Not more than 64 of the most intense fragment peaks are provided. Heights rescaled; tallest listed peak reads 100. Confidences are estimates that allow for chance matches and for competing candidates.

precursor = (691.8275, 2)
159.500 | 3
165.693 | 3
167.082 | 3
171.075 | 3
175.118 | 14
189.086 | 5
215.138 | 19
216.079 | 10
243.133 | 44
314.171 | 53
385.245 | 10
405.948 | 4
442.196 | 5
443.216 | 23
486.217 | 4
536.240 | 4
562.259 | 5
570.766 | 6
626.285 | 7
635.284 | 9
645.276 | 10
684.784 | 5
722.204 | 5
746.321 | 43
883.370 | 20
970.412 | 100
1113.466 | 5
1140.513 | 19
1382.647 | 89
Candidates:
#1 LEAVSHTSDMHR - almost certain
Molecular formula: C56H91N19O20S
Calculated monoisotopic mass: 1381.6408 Da
Error: -0.3 ppm
Bond coverage: 10 of 11
Protein's organism: Homo sapiens
Measured neutral mass: 1381.640 Da
Residues whose order the peaks leave open: S8-D9
Ions assigned:
159.500 | 3 [none]
165.693 | 3 [none]
167.082 | 3 [none]
171.075 | 3 [TS-H2O internal]
175.118 | 14 [y1]
189.086 | 5 [TS internal]
215.138 | 19 [a2]
216.079 | 10 [none]
243.133 | 44 [b2]
314.171 | 53 [b3]
385.245 | 10 [none]
405.948 | 4 [none]
442.196 | 5 [y7++]
443.216 | 23 [y3]
486.217 | 4 [none]
536.240 | 4 [b10++]
562.259 | 5 [none]
570.766 | 6 [y10++]
626.285 | 7 [y11-H2O++]
635.284 | 9 [y11++]
645.276 | 10 [y5]
684.784 | 5 [none]
722.204 | 5 [none]
746.321 | 43 [y6]
883.370 | 20 [y7]
970.412 | 100 [y8]
1113.466 | 5 [none]
1140.513 | 19 [y10]
1382.647 | 89 [prec]

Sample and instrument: The sample is from Homo sapiens. Sample conditions: material: kidney glomeruli (laser-microdissected, FFPE biopsy); clinical group: membranous nephropathy. The peptides result from digestion with trypsin. Instrument = Q Exactive.